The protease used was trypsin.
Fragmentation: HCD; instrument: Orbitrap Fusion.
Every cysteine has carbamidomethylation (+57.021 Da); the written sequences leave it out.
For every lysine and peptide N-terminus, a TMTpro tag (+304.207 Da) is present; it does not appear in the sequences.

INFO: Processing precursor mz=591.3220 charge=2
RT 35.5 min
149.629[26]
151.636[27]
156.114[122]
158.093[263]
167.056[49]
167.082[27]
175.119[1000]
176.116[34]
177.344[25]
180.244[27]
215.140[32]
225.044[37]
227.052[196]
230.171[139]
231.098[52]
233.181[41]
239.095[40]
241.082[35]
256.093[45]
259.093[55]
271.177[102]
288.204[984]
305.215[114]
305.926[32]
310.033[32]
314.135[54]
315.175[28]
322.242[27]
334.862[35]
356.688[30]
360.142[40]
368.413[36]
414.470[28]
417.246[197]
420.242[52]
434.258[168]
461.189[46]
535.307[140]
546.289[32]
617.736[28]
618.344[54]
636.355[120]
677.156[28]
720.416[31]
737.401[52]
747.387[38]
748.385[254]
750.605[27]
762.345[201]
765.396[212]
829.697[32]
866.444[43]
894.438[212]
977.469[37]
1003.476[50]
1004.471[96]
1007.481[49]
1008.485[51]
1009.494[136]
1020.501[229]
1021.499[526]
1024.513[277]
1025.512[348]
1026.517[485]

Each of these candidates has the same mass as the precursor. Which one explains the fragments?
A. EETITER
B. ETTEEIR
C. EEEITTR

The answer is B.

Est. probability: 0.98
Labelled peaks:
ion	m/z
y1-NH3	158.093
y1	175.119
TE internal	231.098
EE-H2O internal	241.082
EE internal	259.093
y2-NH3	271.177
y2	288.204
whole tag	305.215
TEE internal	360.142
y3	417.246
b1	434.258
TTEE internal	461.189
b2	535.307
y4	546.289
b3-H2O	618.344
b3	636.355
a4	737.401
b4-H2O	747.387
y6	748.385
b4	765.396
a5	866.444
b5	894.438